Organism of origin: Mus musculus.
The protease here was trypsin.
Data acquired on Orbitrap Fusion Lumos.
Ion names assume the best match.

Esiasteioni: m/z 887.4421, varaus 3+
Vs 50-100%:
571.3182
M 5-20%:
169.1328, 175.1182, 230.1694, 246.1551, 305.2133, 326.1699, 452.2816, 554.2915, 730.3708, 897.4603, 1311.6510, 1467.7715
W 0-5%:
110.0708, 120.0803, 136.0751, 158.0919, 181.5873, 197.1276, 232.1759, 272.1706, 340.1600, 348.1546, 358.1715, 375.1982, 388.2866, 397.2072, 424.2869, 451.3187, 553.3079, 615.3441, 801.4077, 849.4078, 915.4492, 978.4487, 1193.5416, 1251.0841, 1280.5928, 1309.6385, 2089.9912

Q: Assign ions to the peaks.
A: 120.0803 is immonium F, 136.0751 is immonium Y, 158.0919 is y1-NH3, 169.1328 is int PV-CO, 175.1182 is y1, 197.1276 is int PV, 246.1551 is y2, 305.2133 is tag ion, 326.1699 is int PVE, 358.1715 is y3-NH3, 375.1982 is y3, 397.2072 is int PVEA, 424.2869 is a1, 452.2816 is b1, 553.3079 is y5-H2O, 554.2915 is y5-NH3, 571.3182 is y5, 615.3441 is b2, 730.3708 is b3, 801.4077 is b4, 849.4078 is y7, 915.4492 is b5, 978.4487 is y8, 1193.5416 is b7, 1467.7715 is y10, 2089.9912 is b12

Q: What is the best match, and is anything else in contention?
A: [+304.2071]-FYDANYDGK[+304.2071]EYDPVEAR
Certainty: 99%

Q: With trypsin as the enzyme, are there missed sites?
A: 1 skipped, after K9.

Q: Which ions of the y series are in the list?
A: y1, y2, y3, y5, y7, y8 and y10.

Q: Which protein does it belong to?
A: Microtubule-associated protein RP/EB family member 2 (Mapre2, Q8R001), residues 156 to 172.